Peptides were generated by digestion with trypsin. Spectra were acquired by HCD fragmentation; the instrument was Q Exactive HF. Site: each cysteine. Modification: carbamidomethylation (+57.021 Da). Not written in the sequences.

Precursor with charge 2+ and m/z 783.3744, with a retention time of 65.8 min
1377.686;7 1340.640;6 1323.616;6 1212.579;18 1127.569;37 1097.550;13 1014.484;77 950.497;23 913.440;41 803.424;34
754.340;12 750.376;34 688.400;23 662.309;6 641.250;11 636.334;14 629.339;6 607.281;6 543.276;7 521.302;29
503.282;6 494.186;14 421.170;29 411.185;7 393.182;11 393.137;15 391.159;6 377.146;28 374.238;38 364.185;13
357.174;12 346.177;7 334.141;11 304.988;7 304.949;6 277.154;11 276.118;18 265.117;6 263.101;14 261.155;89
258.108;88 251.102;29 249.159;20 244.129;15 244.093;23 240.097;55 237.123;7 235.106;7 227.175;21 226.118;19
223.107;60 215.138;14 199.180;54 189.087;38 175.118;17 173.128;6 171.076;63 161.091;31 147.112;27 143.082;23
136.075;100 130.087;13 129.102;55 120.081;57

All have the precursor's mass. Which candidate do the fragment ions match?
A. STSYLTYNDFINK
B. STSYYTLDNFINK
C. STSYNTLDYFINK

Option A.

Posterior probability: 99%
Peak assignments:
ion	m/z
Imm-F	120.081
y1-H2O	129.102
y1-NH3	130.087
Imm-Y	136.075
y1	147.112
a2	161.091
b2-H2O	171.076
b2	189.087
LT internal	215.138
SY-CO internal	223.107
DF-CO internal	235.106
TY-CO internal	237.123
y2-NH3	244.129
YL-CO internal	249.159
SY internal	251.102
b3-H2O	258.108
y2	261.155
DF internal	263.101
TY internal	265.117
b3	276.118
YL internal	277.154
SYL-H2O internal	346.177
SYL internal	364.185
y3	374.238
NDF internal	377.146
YND internal	393.137
b4-H2O	421.170
TYND internal	494.186
y4	521.302
y5	636.334
y6	750.376
y7	913.440
y8	1014.484
y9	1127.569